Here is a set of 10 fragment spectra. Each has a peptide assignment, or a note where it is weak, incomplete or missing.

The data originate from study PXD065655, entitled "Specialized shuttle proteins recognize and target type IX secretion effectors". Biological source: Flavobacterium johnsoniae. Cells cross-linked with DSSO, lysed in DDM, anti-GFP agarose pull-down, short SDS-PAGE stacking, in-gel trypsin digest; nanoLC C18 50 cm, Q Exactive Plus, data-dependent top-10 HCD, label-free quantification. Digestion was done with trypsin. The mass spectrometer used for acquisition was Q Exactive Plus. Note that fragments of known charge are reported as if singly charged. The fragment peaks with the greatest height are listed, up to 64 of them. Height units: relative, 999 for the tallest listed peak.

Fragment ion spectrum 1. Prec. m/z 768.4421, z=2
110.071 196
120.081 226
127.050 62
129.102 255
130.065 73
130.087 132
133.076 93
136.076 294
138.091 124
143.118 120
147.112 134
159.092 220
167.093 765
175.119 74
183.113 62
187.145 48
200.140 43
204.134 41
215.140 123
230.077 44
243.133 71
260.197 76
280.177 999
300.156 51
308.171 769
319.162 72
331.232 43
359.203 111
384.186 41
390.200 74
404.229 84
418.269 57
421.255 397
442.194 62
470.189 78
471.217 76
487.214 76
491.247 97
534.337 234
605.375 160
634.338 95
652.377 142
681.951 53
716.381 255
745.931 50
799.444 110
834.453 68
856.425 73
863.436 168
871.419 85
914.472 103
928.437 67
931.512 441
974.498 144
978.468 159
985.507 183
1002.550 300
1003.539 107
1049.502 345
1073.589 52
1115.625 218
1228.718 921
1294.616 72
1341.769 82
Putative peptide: [Carbamidomethyl]-HILIAPTVSESALK
Estimated probability: 0.50
Alternatives: H[Carbamidomethyl]ILIAPTVSESALK (prob. 0.20)
Localization is not certain.
Marked peaks (best match): H immonium 110.071, y1-H2O+ 129.102, y1-NH3+ 130.087, y1+ 147.112, a1+ 167.093, y2+ 260.197, a2+ 280.177, b2+ 308.171, y3+ 331.232, y4+ 418.269, b3+ 421.255, b4+ 534.337, b5+ 605.375, y6+ 634.338, y7-NH3+ 716.381, y8+ 834.453, y9-NH3+ 914.472, y9+ 931.512, y10-NH3+ 985.507, y10+ 1002.550, y11+ 1115.625, y12+ 1228.718

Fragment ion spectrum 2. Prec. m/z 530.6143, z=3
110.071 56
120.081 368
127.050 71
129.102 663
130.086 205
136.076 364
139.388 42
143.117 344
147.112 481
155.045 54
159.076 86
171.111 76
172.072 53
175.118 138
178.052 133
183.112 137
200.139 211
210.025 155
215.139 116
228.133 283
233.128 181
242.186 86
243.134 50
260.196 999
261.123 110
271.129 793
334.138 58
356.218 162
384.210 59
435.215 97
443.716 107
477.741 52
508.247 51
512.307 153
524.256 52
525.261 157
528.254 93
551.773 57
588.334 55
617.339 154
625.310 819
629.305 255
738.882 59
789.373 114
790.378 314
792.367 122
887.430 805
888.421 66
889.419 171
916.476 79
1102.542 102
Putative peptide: INIFE[Carbamidomethyl]EAVNNNKK
Estimated probability: 0.65
Alternatives: INIFEE[Carbamidomethyl]AVNNNKK (prob. 0.10)
Localization is not certain.
Marked peaks (best match): F immonium 120.081, y1-H2O+ 129.102, y1-NH3+ 130.086, y1+ 147.112, a2+ 200.139, b2+ 228.133, y9++ 551.773, y5+ 617.339, y10++ 625.310, y12++ 738.882, y8+ 916.476, y9+ 1102.542

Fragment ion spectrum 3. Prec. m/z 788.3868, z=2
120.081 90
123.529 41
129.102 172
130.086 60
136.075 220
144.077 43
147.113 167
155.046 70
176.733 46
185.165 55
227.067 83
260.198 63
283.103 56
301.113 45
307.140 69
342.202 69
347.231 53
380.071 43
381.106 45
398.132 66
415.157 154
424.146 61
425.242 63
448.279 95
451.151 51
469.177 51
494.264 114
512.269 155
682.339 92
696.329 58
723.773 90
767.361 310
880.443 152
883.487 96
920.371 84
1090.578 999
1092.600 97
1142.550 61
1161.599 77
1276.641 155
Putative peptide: NGQDAPLIADD[Carbamidomethyl]VYK
Estimated probability: 0.35
Alternatives: NGQDAPLIAD[Carbamidomethyl]DVYK (prob. 0.35)
Localization is not certain.
Marked peaks (best match): y1-H2O+ 129.102, y1-NH3+ 130.086, Y immonium 136.075, a2+ 144.077, y1+ 147.113, b2-NH3+ 155.046, b3-NH3+ 283.103, internal GQD 301.113, b4-NH3+ 398.132, b4+ 415.157, internal PLIADD[Carbamidomethyl] 682.339, b7+ 696.329, y6+ 767.361, b9+ 880.443, y9+ 1090.578, y11+ 1276.641

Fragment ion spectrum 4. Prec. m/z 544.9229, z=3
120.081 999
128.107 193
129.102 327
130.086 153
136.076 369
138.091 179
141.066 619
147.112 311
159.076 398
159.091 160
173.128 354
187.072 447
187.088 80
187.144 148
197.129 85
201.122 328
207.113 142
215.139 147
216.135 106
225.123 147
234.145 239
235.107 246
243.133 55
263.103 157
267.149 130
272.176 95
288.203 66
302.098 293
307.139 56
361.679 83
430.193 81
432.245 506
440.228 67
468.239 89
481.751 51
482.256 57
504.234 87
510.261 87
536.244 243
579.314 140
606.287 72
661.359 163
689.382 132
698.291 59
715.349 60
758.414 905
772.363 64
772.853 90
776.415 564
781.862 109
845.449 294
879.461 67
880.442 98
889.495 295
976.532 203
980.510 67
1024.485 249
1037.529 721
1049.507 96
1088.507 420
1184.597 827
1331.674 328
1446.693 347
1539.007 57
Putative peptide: ADDFFGTD[Carbamidomethyl]KFPTSK
Estimated probability: 0.60
Alternatives: ADDFFGTDK[Carbamidomethyl]FPTSK (prob. 0.15)
Localization is not certain.
Marked peaks (best match): F immonium 120.081, y1-H2O+ 129.102, y1-NH3+ 130.086, y1+ 147.112, a2+ 159.076, b2+ 187.072, y2-H2O+ 216.135, y2+ 234.145, internal DF-CO 235.107, internal DF 263.103, b3+ 302.098, y4+ 432.245, y7++ 440.228, y8-H2O++ 481.751, y8-H2O++ M+1 482.256, y9-H2O++ 510.261, y5+ 579.314, y12-NH3++ 715.349, y13-H2O++ 772.363, y13-NH3++ 772.853, y7+ 879.461, y8+ 980.510, y9+ 1037.529, y10+ 1184.597, y11+ 1331.674, y12+ 1446.693

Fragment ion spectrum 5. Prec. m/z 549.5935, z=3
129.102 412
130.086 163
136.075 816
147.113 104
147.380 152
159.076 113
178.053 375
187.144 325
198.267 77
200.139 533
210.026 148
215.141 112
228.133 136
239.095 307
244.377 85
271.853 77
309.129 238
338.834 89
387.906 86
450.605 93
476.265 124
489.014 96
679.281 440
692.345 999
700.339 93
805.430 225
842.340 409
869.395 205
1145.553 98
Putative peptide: [Carbamidomethyl]-NHPSGEYLSEETVK
Estimated probability: 0.15
Alternatives: [Carbamidomethyl]-NHPSGEYISEETVK (prob. 0.15); NH[Carbamidomethyl]PSGEYLSEETVK (prob. 0.10)
Marked peaks (best match): y1-H2O+ 129.102, y1-NH3+ 130.086, Y immonium 136.075, y1+ 147.113, b2+ 309.129, y4+ 476.265, b6+ 679.281, y6+ 692.345, y7+ 805.430, b7+ 842.340

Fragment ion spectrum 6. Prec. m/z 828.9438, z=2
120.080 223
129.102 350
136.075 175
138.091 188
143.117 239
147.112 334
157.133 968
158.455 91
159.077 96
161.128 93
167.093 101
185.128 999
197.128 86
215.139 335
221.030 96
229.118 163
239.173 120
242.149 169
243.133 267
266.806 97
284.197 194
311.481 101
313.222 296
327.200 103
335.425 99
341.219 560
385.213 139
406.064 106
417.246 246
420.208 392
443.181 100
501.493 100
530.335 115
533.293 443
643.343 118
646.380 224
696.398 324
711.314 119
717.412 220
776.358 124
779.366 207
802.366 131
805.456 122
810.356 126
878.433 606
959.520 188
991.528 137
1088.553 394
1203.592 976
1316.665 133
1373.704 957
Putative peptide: AIVGIDENQALLTS[Formyl]GK
Estimated probability: 0.60
Alternatives: AIVGIDENQALLT[Formyl]SGK (prob. 0.25)
Localization is not certain.
Marked peaks (best match): y1-H2O+ 129.102, y1+ 147.112, a2+ 157.133, b2+ 185.128, internal LT-H2O 197.128, internal LT 215.139, internal ID 229.118, b3+ 284.197, a4+ 313.222, b4+ 341.219, y4+ 420.208, y5+ 533.293, y6+ 646.380, y7+ 717.412, y9+ 959.520, y10+ 1088.553, y11+ 1203.592, y12+ 1316.665, y13+ 1373.704

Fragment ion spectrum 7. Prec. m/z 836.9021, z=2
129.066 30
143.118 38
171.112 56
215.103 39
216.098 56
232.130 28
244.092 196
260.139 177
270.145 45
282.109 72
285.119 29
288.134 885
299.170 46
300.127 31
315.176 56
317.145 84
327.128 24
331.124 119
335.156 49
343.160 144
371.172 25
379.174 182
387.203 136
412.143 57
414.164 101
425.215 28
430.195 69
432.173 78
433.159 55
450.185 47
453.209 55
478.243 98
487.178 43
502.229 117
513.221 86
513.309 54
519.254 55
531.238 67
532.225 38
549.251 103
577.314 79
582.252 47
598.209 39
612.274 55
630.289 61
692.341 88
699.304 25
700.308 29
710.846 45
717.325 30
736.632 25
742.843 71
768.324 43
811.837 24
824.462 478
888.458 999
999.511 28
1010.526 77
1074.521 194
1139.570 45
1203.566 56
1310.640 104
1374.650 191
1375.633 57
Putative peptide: VAQGNEE[Carbamidomethyl]PVDVVGM[Oxidation]R
Estimated probability: 0.75
Marked peaks: a2+ 143.118, b2+ 171.112, b3+ 299.170, internal QGN 300.127, y3-CH4SO+ 315.176, y3+ 379.174, y7-H2O++ 387.203, b5-NH3+ 453.209, y4+ 478.243, internal GNEE[Carbamidomethyl] 487.178, y5+ 577.314, b6-NH3+ 582.252, y6+ 692.341, y13-H2O++ 742.843, b7-NH3+ 768.324, y8-CH4SO+ 824.462, y8+ 888.458, y9-CH4SO+ 1010.526, y9+ 1074.521, y10-CH4SO+ 1139.570, y10+ 1203.566, y12+ 1374.650

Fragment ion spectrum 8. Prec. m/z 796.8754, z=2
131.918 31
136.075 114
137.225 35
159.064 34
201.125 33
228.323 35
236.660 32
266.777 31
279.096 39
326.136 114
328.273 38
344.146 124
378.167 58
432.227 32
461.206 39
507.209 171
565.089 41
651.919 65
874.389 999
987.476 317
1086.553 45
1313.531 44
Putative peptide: EVDYVIPANDD[Carbamidomethyl]ASK
Estimated probability: 0.20
Alternatives: EVDYVIPAND[Carbamidomethyl]DASK (prob. 0.20)
Localization is not certain.
Marked peaks (best match): Y immonium 136.075, a2+ 201.125, internal DY 279.096, b3-H2O+ 326.136, b3+ 344.146, internal VDY 378.167, b4+ 507.209, y8+ 874.389, y9+ 987.476, y10+ 1086.553

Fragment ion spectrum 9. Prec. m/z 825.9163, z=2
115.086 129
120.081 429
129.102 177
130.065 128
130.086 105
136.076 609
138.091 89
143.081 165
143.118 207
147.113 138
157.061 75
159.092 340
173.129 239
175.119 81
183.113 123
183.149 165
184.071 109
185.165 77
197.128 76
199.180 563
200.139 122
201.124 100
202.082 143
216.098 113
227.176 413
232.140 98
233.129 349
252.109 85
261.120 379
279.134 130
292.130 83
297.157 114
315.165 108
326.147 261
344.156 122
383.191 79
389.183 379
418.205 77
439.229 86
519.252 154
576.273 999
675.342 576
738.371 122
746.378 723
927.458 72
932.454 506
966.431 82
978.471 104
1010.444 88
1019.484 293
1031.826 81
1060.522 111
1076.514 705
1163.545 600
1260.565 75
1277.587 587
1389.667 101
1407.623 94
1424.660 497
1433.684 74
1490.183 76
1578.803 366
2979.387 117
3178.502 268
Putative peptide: LLFNSGSWAVGTE[Carbamidomethyl]GR
Estimated probability: 0.90
Marked peaks: F immonium 120.081, W immonium 159.092, y1+ 175.119, internal NS-H2O 184.071, a2+ 199.180, internal NS 202.082, b2+ 227.176, y2+ 232.140, y3+ 418.205, y4+ 519.252, y5+ 576.273, y6+ 675.342, y7+ 746.378, y8+ 932.454, y9+ 1019.484, y10+ 1076.514, y11+ 1163.545, y12-NH3+ 1260.565, y12+ 1277.587, y13-NH3+ 1407.623, y13+ 1424.660

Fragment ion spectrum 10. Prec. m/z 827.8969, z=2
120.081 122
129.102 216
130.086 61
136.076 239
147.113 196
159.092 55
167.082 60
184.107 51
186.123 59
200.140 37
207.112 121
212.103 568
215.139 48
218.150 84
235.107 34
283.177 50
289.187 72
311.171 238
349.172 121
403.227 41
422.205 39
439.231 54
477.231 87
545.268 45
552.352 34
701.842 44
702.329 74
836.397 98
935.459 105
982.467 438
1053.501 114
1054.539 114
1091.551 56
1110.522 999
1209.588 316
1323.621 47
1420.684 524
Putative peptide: FSPNVGAGVYWQSDK
Estimated probability: 0.75
Marked peaks: F immonium 120.081, y1-H2O+ 129.102, y1-NH3+ 130.086, Y immonium 136.076, y1+ 147.113, W immonium 159.092, internal PN-CO 184.107, a2+ 207.112, internal PN 212.103, b2+ 235.107, internal PNV 311.171, y3+ 349.172, internal PNVGA 439.231, y4+ 477.231, b5+ 545.268, y13-H2O++ 701.842, y13-NH3++ 702.329, y8+ 982.467, y9+ 1053.501, y10+ 1110.522, y11+ 1209.588, y12+ 1323.621, y13+ 1420.684